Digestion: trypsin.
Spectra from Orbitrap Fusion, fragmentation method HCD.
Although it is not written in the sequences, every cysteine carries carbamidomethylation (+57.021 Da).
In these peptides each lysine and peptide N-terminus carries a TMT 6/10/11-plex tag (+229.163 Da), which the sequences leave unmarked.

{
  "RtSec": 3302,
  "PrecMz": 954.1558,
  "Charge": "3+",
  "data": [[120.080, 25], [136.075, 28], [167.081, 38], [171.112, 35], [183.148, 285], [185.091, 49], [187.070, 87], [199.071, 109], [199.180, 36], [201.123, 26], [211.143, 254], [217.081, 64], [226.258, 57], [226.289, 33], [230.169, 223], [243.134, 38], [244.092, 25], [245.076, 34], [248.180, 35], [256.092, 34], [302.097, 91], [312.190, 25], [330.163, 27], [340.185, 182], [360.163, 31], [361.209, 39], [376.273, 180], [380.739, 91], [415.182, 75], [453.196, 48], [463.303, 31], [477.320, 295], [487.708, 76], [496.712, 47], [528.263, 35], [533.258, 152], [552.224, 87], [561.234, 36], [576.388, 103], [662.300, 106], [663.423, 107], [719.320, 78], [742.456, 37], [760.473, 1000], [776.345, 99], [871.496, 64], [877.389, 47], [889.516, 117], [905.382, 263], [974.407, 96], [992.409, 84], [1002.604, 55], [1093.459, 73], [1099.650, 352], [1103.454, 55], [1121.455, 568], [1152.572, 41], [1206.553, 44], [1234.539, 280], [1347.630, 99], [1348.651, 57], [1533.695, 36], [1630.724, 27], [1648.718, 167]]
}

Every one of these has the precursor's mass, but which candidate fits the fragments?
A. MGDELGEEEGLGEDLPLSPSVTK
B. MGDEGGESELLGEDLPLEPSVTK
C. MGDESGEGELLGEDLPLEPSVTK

The peptide is MGDEGGESELLGEDLPLEPSVTK (B). Matched b and y ions: 9 for A, 21 for B and 18 for C.

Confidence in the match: very high, 99%
Labelled peaks: 376.273 = y1, 477.320 = y2, 576.388 = y3, 663.423 = y4, 760.473 = y5, 380.739 = y5(2+), 889.516 = y6, 1002.604 = y7, 1099.650 = y8, 361.209 = b1, 533.258 = b3, 662.300 = b4, 719.320 = b5, 776.345 = b6, 905.382 = b7, 992.409 = b8, 1121.455 = b9, 1234.539 = b10, 1347.630 = b11, 1533.695 = b13, 1648.718 = b14, 742.456 = y5-H2O, 974.407 = b8-H2O, 1103.454 = b9-H2O, 877.389 = a7, 1093.459 = a9, 1206.553 = a10, 167.081 = PS-H2O internal, 171.112 = LG internal, 183.148 = LP-CO internal, 185.091 = PS internal, 187.070 = EG internal, 199.071 = ES-H2O internal, 201.123 = VT internal, 211.143 = LP internal, 217.081 = ES internal, 243.134 = EL internal, 244.092 = EGG internal, 245.076 = DE internal, 302.097 = GDE internal, 330.163 = SEL internal, 340.185 = PLE internal, 415.182 = LGED internal, 230.169 = tag ion